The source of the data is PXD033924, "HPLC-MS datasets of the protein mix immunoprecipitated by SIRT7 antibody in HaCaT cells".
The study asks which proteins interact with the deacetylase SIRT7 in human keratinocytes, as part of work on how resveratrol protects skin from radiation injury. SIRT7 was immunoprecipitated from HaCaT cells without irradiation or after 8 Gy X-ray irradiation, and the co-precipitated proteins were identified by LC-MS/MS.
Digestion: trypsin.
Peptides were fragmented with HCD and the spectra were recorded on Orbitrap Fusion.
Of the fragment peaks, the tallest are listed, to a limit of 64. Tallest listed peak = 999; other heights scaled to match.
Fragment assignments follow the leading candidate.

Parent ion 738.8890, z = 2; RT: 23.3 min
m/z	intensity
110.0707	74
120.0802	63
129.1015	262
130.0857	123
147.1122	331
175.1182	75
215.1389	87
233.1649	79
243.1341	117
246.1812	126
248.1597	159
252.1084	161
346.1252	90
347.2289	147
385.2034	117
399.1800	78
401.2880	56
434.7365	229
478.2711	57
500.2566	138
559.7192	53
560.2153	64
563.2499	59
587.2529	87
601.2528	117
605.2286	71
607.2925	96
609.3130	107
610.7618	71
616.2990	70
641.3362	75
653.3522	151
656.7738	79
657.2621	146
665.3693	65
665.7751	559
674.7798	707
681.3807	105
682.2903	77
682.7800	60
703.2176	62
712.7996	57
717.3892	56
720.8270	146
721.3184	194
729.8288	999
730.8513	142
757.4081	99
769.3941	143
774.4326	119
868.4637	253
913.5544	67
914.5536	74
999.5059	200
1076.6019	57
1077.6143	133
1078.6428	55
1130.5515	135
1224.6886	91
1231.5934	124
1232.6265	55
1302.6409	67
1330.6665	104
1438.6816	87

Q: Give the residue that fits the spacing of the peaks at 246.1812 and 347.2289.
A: The distance between the peaks is 101.0477, which fits the residue mass of threonine (T), 101.0477.

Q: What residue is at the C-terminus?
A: The residue is lysine (K).

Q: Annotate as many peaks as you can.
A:
147.1122 y1+
246.1812 y2+
347.2289 y3+
478.2711 y4+
609.3130 y5+
641.3362 b5+
769.3941 b6+
385.2034 b6++
868.4637 b7+
434.7365 b7++
999.5059 b8+
500.2566 b8++
1130.5515 b9+
1231.5934 b10+
616.2990 b10++
1330.6665 b11+
129.1015 y1-H2O+
130.0857 y1-NH3+
607.2925 b10-H2O++

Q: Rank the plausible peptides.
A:
- QRVQEQVMMTVK: 0.98

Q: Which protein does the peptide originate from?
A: Plakophilin-1 (PKP1, Q13835), residues 39 to 50.

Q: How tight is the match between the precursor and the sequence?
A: That is an error of +3.1 ppm, since the calculated m/z is 738.8867.

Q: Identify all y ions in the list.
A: y1, y2, y3, y4 and y5.